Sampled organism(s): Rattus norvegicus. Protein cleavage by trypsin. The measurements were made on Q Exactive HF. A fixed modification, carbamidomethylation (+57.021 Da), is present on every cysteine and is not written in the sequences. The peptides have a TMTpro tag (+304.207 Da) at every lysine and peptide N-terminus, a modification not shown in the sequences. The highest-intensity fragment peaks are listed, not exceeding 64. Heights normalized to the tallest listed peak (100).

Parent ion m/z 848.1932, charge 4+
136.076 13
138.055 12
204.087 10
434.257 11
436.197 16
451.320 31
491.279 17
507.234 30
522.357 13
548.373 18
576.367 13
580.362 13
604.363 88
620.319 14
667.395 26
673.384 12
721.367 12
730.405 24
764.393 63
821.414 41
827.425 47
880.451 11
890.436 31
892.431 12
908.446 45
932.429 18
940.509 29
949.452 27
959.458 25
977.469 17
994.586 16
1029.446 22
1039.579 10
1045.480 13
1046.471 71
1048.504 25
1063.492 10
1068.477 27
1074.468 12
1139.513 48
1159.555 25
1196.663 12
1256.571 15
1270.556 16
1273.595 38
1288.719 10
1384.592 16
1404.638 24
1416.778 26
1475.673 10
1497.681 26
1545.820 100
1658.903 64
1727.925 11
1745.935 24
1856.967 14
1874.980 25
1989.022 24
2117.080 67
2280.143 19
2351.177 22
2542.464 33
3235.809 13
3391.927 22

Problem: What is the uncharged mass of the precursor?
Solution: 3388.744 Da [(m/z − 1.00728) × 4].

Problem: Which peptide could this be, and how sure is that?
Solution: RPVSVSPSSSQEISENQYAVICSEK, almost certain, 99%

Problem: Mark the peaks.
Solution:
mz,ion
136.076,Y immonium
451.320,y1
580.362,y2
667.395,y3
827.425,y4
940.509,y5
1039.579,y6
1288.719,b10
1416.778,b11
1545.820,b12
1658.903,b13
1727.925,b14-H2O
1745.935,b14
1856.967,b15-H2O
1874.980,b15
1989.022,b16
2117.080,b17
2280.143,b18
2351.177,b19

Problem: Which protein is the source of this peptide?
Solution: Syntaxin-binding protein 5 (Stxbp5, Q9WU70), residues 898 to 922.

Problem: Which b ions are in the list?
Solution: b10, b11, b12, b13, b14, b15, b16, b17, b18 and b19.

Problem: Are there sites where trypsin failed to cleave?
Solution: Count: 0.

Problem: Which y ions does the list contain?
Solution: y1, y2, y3, y4, y5 and y6.